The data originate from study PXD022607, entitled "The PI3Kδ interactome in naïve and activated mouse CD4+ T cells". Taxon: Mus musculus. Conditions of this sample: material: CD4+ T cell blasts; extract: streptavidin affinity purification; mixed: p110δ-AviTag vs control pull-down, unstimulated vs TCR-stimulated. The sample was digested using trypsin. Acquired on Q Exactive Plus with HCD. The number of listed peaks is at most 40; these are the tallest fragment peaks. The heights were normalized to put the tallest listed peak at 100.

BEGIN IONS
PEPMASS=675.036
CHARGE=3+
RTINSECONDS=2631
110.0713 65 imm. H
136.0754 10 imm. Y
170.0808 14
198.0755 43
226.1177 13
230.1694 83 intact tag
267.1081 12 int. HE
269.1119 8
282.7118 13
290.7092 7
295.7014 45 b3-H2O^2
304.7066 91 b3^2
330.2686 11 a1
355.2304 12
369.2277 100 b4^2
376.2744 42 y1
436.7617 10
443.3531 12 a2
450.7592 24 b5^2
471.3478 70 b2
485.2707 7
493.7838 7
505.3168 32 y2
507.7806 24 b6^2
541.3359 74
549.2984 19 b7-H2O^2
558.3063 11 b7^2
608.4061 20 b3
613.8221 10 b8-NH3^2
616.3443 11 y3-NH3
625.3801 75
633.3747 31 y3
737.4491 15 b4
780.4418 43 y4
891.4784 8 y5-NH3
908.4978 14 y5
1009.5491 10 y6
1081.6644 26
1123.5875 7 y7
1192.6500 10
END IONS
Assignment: [+229.1629]-KLHEYNTQFQEK[+229.1629] (90%) / K[+229.1629]LHEYNTQFQEK[+229.1629] (10%)
Share of listed intensity explained: 72% | Protein: Phosphatidylinositol 3-kinase regulatory subunit alpha (Pik3r1, P26450) | Protein positions: 448-459 | Precursor neutral mass: 2022.086 Da | Residues whose order the peaks leave open: K1-L2